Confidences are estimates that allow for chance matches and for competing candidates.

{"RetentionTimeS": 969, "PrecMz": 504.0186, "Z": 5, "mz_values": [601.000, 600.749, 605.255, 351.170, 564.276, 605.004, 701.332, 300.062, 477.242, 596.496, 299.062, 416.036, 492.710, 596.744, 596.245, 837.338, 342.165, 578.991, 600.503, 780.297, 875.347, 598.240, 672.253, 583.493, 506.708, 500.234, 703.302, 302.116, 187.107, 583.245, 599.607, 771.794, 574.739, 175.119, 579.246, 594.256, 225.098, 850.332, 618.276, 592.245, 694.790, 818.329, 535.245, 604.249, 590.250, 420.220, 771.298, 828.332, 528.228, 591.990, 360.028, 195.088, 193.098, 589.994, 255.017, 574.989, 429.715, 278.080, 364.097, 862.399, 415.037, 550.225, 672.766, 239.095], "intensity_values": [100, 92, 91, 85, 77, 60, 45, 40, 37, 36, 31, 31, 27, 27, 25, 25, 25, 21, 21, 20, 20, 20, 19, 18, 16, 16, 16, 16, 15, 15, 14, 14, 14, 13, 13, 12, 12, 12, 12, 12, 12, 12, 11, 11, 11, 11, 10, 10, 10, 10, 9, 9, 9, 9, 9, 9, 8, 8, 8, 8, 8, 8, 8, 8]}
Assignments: {"y1 +R": 175.119, "y4 +SAS": 420.220, "y5 +G": 477.242, "y6 +S": 564.276, "y8++ +R[Deamidated]H": 429.715, "y13++": 703.302, "b2 +VS": 187.107, "b6": 701.332, "b6++": 351.170, "y13-NH3++": 694.790, "b6-H2O++": 342.165}
Interpretation: VSQDRDSEGHSEDSER[Deamidated]HSGSASR
Estimated confidence: 40%

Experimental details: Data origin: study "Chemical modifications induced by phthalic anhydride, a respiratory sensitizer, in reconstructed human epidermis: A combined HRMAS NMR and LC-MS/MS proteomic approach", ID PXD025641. The biological source of the sample is Homo sapiens. Sample conditions: material: reconstructed human epidermis. Digested with trypsin. Spectra from Q Exactive HF.